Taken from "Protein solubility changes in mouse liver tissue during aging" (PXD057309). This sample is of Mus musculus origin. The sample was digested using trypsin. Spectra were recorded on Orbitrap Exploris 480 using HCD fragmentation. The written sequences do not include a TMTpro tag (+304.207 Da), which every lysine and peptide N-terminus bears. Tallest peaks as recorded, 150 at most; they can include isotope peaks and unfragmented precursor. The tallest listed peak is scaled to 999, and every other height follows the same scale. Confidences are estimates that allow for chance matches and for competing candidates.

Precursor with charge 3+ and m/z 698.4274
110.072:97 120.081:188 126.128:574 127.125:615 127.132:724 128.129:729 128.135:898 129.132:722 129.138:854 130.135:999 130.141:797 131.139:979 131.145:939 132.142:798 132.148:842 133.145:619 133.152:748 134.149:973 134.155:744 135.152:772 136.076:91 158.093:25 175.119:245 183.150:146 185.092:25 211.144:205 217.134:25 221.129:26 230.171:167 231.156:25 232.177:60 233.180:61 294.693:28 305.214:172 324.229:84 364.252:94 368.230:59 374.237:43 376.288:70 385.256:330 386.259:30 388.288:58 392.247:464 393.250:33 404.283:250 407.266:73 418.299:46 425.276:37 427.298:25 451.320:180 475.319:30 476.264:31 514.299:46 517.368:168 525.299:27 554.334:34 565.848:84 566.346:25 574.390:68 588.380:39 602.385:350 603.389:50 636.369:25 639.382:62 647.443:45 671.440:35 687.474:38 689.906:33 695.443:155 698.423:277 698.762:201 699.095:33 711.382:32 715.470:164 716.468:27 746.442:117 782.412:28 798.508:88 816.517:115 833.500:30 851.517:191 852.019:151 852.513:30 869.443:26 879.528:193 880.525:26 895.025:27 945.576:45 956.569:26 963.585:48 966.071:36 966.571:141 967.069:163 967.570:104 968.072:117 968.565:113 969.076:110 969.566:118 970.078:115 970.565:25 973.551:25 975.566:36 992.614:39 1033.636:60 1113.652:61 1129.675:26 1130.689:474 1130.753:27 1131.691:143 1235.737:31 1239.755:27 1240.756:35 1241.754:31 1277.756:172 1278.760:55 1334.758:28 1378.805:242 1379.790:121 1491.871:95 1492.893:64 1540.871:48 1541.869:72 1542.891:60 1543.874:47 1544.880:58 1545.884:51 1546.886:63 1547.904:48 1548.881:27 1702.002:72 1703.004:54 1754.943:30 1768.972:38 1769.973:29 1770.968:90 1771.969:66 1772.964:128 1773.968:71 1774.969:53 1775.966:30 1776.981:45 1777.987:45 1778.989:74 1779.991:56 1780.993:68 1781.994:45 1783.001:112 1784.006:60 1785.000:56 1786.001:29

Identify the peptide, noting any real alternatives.
SPLLTFPSKEPLR
Confidence: very high

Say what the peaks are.
120.08 -> F immonium, 126.13 -> reporter, 127.13 -> reporter, 127.13 -> reporter, 128.13 -> reporter, 128.14 -> reporter, 129.13 -> reporter, 129.14 -> reporter, 130.14 -> reporter, 130.14 -> reporter, 131.14 -> reporter, 131.15 -> reporter, 132.14 -> reporter, 132.15 -> reporter, 133.15 -> reporter, 133.15 -> reporter, 134.15 -> reporter, 134.16 -> reporter, 135.15 -> reporter, 158.09 -> y1-17, 175.12 -> y1, 183.15 -> int PL-28, 185.09 -> int PS, 211.14 -> int PL, 305.21 -> whole tag, 324.23 -> int PLL, 364.25 -> a1, 368.23 -> y3-17, 385.26 -> y3, 386.26 -> y3 M+1, 392.25 -> b1, 393.25 -> b1 M+1, 425.28 -> int PLLT, 514.30 -> y4, 565.85 -> y7^2, 566.35 -> y7^2 M+1, 574.39 -> a3, 602.39 -> b3, 603.39 -> b3 M+1, 639.38 -> y8^2, 687.47 -> a4, 689.91 -> y9^2, 698.42 -> p^3, 698.76 -> p^3 M+1, 699.10 -> p^3 M+2, 715.47 -> b4, 716.47 -> b4 M+1, 746.44 -> y10^2, 798.51 -> b5-18, 816.52 -> b5, 851.52 -> y12^2, 852.02 -> y12^2 M+1, 852.51 -> y12^2 M+2, 895.03 -> b11-17^2, 945.58 -> b6-18, 956.57 -> int PSKEPL, 963.59 -> b6, 1033.64 -> y6, 1113.65 -> y7-17, 1130.69 -> y7, 1131.69 -> y7 M+1, 1277.76 -> y8, 1278.76 -> y8 M+1, 1378.81 -> y9